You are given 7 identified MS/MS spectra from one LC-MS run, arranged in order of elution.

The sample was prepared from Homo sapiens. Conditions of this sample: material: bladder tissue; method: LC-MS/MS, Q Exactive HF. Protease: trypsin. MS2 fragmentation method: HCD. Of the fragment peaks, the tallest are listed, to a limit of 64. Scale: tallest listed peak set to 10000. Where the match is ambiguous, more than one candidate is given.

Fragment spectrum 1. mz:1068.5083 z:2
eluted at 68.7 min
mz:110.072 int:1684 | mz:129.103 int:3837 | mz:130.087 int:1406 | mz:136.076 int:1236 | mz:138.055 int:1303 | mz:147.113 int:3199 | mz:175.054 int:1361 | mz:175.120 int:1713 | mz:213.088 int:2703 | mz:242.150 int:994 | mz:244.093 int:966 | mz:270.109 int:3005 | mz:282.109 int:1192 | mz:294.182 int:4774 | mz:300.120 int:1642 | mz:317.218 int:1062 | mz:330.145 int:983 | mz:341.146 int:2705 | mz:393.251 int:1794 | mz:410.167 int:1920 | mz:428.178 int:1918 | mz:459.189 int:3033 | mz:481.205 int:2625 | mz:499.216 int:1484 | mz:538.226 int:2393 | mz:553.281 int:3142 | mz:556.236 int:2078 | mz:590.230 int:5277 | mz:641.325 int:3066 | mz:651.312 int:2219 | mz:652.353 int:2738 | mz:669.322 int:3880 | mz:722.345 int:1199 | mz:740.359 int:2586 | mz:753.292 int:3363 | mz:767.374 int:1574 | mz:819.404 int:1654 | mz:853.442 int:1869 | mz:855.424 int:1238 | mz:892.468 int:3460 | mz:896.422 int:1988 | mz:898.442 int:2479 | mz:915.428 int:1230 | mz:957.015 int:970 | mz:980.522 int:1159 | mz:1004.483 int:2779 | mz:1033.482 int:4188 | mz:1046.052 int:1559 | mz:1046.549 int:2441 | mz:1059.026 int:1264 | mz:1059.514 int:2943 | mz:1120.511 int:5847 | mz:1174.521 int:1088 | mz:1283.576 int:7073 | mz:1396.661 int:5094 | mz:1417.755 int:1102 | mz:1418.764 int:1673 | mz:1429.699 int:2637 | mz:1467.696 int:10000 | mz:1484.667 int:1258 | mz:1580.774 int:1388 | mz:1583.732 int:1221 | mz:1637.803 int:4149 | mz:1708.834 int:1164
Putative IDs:
1. AGPDSAGIALYSHEDVC[Carbamidomethyl]VFK [99%]
Mass error: +1.3 ppm
Backbone bonds with an ion: 17 of 19
Identified fragments:
147.113 y1 +K
294.182 y2 +F
393.251 y3 +V
553.281 y4 +C[Carbamidomethyl]
652.353 y5 +V
767.374 y6 +D
896.422 y7 +E
1033.482 y8 +H
1120.511 y9 +S
1283.576 y10 +Y
1396.661 y11 +L
1467.696 y12 +A
1580.774 y13 +I
1637.803 y14 +G
819.404 y14^2
1708.834 y15 +A
898.442 y16^2 +S
1004.483 y18^2 +PD
341.146 b4
428.178 b5 +S
499.216 b6 +A
556.236 b7 +G
669.322 b8 +I
740.359 b9 +A
853.442 b10 +L
1484.667 b15
1583.732 b16 +V
129.103 y1-18
130.087 y1-17
410.167 b5-18
481.205 b6-18
538.226 b7-18
651.312 b8-18
722.345 b9-18
641.325 a8
213.088 int. PD
242.150 int. AGI
270.109 int. GPD
282.109 int. PDS-18
300.120 int. PDS
110.072 imm(H)
136.076 imm(Y)

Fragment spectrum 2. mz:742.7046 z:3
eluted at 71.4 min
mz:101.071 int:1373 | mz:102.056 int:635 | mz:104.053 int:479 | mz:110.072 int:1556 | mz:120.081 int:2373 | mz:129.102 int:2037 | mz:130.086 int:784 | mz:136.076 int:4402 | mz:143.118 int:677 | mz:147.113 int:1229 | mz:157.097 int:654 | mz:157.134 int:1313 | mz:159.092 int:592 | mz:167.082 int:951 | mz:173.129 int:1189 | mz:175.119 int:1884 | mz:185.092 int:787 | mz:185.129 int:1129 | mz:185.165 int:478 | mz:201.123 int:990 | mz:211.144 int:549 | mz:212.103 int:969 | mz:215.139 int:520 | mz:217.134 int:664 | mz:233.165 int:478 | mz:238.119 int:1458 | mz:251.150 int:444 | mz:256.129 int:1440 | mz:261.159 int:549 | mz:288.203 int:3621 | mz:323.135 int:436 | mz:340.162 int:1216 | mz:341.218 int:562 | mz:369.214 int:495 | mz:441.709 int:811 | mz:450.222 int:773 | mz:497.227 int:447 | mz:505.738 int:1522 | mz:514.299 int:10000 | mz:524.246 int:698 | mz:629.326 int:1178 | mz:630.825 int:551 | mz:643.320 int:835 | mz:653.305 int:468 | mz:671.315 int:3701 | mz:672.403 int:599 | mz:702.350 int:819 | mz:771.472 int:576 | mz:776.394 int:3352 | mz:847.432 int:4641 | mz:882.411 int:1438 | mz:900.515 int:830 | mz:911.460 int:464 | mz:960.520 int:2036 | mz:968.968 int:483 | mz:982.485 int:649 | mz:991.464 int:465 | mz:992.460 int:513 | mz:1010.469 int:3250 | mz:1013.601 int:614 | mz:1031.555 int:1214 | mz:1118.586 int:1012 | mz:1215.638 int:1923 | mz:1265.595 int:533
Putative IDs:
1. TVEHGFPNQPSALAFDPELR selected as M+1 [90%]
Backbone bonds with an ion: 14 of 19
Identified fragments:
175.119 y1 +R
288.203 y2 +L
514.299 y4 +PE
629.326 y5 +D
776.394 y6 +F
847.432 y7 +A
960.520 y8 +L
1031.555 y9 +A
1118.586 y10 +S
1215.638 y11 +P
201.123 b2 +TV
524.246 b5 +EHG
671.315 b6 +F
882.411 b8 +PN
441.709 b8^2
1010.469 b9 +Q
505.738 b9^2
1265.595 b12 +PSA
653.305 b6-18
992.460 b9-18
497.227 b9-17^2
173.129 a2
643.320 a6
157.097 int. PS-28
167.082 int. PS-18
185.092 int. PS
212.103 int. PN
238.119 int. PSA-18
256.129 int. PSA
340.162 int. PNQ
369.214 int. PSAL
101.071 imm(Q)
102.056 imm(E)
110.072 imm(H)
120.081 imm(F)
Probably co-isolated: ALTGELEVVQQAVK (2+, m/z 742.92): y1 147.113, b2 185.129, y6 672.403, y7 771.472, y8 900.515, y9 1013.601

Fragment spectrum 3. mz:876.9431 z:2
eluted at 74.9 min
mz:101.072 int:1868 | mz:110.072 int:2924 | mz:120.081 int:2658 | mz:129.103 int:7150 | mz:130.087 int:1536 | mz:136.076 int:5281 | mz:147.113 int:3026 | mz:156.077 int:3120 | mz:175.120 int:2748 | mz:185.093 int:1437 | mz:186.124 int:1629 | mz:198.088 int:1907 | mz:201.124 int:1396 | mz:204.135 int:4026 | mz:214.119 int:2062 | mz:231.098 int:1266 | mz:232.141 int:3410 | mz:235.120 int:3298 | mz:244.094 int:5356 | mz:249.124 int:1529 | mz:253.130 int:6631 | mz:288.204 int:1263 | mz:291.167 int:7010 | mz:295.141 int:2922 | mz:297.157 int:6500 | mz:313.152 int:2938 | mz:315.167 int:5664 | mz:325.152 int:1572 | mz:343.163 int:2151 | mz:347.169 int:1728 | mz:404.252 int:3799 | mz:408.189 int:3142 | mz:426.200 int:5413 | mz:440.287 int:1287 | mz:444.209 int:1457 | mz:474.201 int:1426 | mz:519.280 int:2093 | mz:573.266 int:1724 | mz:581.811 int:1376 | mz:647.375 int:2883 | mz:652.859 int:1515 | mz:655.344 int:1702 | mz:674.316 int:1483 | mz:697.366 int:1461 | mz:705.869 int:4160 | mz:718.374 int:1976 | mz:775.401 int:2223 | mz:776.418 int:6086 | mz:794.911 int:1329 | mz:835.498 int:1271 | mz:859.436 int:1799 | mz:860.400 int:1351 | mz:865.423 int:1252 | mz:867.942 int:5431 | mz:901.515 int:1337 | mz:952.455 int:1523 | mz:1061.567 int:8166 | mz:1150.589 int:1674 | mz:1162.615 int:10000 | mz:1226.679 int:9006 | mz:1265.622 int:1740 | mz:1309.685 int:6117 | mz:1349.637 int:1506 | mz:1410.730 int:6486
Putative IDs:
1. EGGVTFTWVEKDISGK [99%]
Mass error: -0.8 ppm
Backbone bonds with an ion: 12 of 15
Identified fragments:
147.113 y1 +K
204.135 y2 +G
291.167 y3 +S
404.252 y4 +I
519.280 y5 +D
647.375 y6 +K
776.418 y7 +E
1061.567 y9 +WV
1162.615 y10 +T
581.811 y10^2
1309.685 y11 +F
655.344 y11^2
1410.730 y12 +T
705.869 y12^2
244.094 b3 +EGG
343.163 b4 +V
444.209 b5 +T
1349.637 b12
129.103 y1-18
130.087 y1-17
186.124 y2-18
775.401 y14-17^2
325.152 b4-18
426.200 b5-18
573.266 b6-18
674.316 b7-18
860.400 b8-18
315.167 a4
867.942 parent-18^2
201.124 int. VT
214.119 int. GGV
249.124 int. TF
120.081 imm(F)

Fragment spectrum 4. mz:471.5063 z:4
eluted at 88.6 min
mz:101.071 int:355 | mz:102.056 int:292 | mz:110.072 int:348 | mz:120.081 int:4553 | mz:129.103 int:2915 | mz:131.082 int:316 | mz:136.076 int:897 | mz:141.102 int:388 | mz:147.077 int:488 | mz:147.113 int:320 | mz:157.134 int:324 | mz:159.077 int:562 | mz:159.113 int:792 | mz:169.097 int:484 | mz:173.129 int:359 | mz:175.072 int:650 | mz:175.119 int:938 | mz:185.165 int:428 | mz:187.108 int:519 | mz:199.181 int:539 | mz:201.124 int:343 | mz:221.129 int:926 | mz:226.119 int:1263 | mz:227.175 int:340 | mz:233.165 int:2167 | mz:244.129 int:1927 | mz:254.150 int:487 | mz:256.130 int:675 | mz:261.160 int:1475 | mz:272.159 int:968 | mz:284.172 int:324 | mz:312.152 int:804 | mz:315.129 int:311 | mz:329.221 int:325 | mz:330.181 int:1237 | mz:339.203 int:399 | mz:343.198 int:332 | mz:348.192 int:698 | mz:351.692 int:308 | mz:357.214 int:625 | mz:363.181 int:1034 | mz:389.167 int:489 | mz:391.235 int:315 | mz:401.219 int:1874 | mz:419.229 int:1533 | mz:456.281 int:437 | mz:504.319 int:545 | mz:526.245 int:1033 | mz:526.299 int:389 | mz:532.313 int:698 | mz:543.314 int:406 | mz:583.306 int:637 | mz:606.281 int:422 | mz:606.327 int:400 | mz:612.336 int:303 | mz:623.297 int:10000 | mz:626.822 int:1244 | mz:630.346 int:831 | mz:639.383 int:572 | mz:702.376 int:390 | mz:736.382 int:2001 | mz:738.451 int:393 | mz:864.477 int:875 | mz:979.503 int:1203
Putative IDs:
1. FLSAIVSSVDKIPYGMR [99%]
Mass error: -3.3 ppm
Backbone bonds with an ion: 13 of 16
Identified fragments:
175.119 y1 +R
363.181 y3 +GM
526.245 y4 +Y
623.297 y5 +P
312.152 y5^2
736.382 y6 +I
864.477 y7 +K
979.503 y8 +D
583.306 y10^2 +SV
626.822 y11^2 +S
261.160 b2 +FL
348.192 b3 +S
419.229 b4 +A
532.313 b5 +I
330.181 b3-18
401.219 b4-18
233.165 a2
391.235 a4
504.319 a5
131.082 int. SA-28
147.077 int. SS-28
159.077 int. SA
159.113 int. VS-28
169.097 int. VS-18
173.129 int. LS-28
175.072 int. SS
187.108 int. VS
201.124 int. LS
244.129 int. DK
254.150 int. LSA-18
272.159 int. LSA
343.198 int. VDK
357.214 int. DKI
389.167 int. SSVD
456.281 int. VDKI
120.081 imm(F)
136.076 imm(Y)

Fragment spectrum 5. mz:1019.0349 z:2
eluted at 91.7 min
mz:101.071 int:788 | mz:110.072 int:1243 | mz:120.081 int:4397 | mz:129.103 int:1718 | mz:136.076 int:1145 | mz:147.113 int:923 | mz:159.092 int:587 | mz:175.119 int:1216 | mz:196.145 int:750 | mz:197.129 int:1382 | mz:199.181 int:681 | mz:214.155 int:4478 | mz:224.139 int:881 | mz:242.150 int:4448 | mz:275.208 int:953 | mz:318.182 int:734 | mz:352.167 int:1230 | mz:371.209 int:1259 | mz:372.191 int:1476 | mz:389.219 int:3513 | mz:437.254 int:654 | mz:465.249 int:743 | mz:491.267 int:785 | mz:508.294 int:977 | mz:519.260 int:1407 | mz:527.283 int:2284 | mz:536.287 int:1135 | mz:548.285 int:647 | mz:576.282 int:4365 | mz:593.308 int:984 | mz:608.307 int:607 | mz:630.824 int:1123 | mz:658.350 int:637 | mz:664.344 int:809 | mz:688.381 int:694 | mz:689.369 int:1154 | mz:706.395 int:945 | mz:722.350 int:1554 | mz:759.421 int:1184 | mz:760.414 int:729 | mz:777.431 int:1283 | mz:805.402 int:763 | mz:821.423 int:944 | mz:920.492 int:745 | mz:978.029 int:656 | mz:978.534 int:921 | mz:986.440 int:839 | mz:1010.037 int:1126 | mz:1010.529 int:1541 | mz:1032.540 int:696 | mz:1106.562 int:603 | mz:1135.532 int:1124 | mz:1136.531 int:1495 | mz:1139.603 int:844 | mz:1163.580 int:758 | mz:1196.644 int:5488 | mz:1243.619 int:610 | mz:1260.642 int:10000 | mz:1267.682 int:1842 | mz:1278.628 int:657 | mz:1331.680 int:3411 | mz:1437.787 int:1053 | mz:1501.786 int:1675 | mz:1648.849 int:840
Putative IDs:
1. QIFFGLAPGWVVNM[Oxidation]ADKK [99%]
Mass error: -0.1 ppm
Backbone bonds with an ion: 14 of 17
Identified fragments:
147.113 y1 +K
275.208 y2 +K
608.307 y5 +M[Oxidation]AD
722.350 y6 +N
821.423 y7 +V
920.492 y8 +V
1106.562 y9 +W
1163.580 y10 +G
1260.642 y11 +P
630.824 y11^2
1331.680 y12 +A
1501.786 y14 +GL
1648.849 y15 +F
242.150 b2 +QI
389.219 b3 +F
536.287 b4 +F
593.308 b5 +G
706.395 b6 +L
777.431 b7 +A
129.103 y1-18
658.350 y6-64
1196.644 y11-64
1243.619 y11-17
1267.682 y12-64
1437.787 y14-64
224.139 b2-18
371.209 b3-18
372.191 b3-17
519.260 b4-17
576.282 b5-17
688.381 b6-18
689.369 b6-17
759.421 b7-18
101.071 a1
214.155 a2
508.294 a4
1010.037 parent-18^2
1010.529 parent-17^2
318.182 int. FGL
352.167 int. FFG
465.249 int. IFFG
120.081 imm(F)
159.092 imm(W)

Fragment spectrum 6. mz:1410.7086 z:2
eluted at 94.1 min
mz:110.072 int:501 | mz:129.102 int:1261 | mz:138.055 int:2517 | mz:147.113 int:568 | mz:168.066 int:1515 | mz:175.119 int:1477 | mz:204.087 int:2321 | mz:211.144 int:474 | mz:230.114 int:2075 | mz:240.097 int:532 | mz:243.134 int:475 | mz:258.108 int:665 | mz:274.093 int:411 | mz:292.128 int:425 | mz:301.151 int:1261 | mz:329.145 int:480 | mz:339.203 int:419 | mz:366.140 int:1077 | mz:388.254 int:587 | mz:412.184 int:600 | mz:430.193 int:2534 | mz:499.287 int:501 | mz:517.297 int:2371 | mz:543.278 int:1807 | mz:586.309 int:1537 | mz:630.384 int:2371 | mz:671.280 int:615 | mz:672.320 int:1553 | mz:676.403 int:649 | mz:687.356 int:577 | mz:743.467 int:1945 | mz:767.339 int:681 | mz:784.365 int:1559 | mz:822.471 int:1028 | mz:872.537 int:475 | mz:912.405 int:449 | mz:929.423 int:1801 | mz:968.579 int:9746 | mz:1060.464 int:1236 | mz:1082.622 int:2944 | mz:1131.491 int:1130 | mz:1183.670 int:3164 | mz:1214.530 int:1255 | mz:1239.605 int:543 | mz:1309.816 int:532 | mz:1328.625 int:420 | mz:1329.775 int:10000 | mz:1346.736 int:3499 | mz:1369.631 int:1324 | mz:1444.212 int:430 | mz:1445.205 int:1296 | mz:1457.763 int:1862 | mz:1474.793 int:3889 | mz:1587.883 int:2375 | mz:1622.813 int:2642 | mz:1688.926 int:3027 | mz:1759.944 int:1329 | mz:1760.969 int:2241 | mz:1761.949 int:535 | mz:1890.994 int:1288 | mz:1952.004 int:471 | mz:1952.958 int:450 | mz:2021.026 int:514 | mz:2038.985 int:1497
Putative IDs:
1. TQAEIEQEMATLQYTNPQLLEQLK selected as M+1 [90%]
Backbone bonds with an ion: 19 of 23
Identified fragments:
147.113 y1 +K
388.254 y3 +QL
517.297 y4 +E
630.384 y5 +L
743.467 y6 +L
968.579 y8 +PQ
1082.622 y9 +N
1183.670 y10 +T
1346.736 y11 +Y
1474.793 y12 +Q
1587.883 y13 +L
1688.926 y14 +T
1890.994 y16 +MA
230.114 b2 +TQ
301.151 b3 +A
430.193 b4 +E
543.278 b5 +I
672.320 b6 +E
929.423 b8 +QE
1060.464 b9 +M
1131.491 b10 +A
129.102 y1-18
499.287 y4-18
1457.763 y12-17
412.184 b4-18
1214.530 b11-18
240.097 int. EQ-18
243.134 int. EI
258.108 int. EQ
292.128 int. QY
329.145 int. QAE
339.203 int. PQL

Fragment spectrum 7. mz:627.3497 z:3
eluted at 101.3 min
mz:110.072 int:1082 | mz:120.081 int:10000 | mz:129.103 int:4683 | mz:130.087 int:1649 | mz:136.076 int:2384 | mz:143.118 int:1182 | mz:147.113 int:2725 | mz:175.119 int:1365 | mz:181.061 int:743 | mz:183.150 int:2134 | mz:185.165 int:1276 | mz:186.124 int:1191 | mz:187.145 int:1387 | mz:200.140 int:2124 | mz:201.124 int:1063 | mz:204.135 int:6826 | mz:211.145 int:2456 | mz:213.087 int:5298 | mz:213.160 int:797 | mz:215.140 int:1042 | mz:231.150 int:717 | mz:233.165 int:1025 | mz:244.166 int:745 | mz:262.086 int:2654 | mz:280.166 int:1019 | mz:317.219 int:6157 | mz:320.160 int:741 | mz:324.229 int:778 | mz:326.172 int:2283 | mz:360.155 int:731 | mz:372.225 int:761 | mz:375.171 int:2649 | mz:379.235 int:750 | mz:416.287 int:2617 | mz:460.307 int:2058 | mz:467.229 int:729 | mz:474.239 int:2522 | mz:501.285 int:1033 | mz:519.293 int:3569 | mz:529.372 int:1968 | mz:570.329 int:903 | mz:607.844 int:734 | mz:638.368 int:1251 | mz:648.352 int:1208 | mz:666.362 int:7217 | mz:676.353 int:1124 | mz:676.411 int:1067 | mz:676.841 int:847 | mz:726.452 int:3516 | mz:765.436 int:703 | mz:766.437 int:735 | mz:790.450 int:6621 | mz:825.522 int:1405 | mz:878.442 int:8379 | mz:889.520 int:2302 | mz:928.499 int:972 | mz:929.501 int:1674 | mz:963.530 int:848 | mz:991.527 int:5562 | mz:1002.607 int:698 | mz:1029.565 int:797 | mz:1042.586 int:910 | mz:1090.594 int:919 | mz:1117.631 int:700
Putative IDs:
1. KATAFFPDLVNM[Oxidation]LVLGK [99%]
Mass error: -0.3 ppm
Backbone bonds with an ion: 14 of 16
Identified fragments:
147.113 y1 +K
204.135 y2 +G
317.219 y3 +L
416.287 y4 +V
529.372 y5 +L
676.411 y6 +M[Oxidation]
790.450 y7 +N
889.520 y8 +V
1002.607 y9 +L
1117.631 y10 +D
607.844 y11^2 +P
200.140 b2 +KA
372.225 b4 +TA
519.293 b5 +F
666.362 b6 +F
878.442 b8 +PD
991.527 b9 +L
1090.594 b10 +V
129.103 y1-18
130.087 y1-17
186.124 y2-18
726.452 y7-64
825.522 y8-64
501.285 b5-18
648.352 b6-18
638.368 a6
963.530 a9
185.165 int. LV-28
213.087 int. PD
213.160 int. LV
262.086 int. NM[Oxidation]
320.160 int. TAF
326.172 int. PDL
360.155 int. FPD
375.171 int. NM[Oxidation]L
467.229 int. TAFF
474.239 int. LVNM[Oxidation]
120.081 imm(F)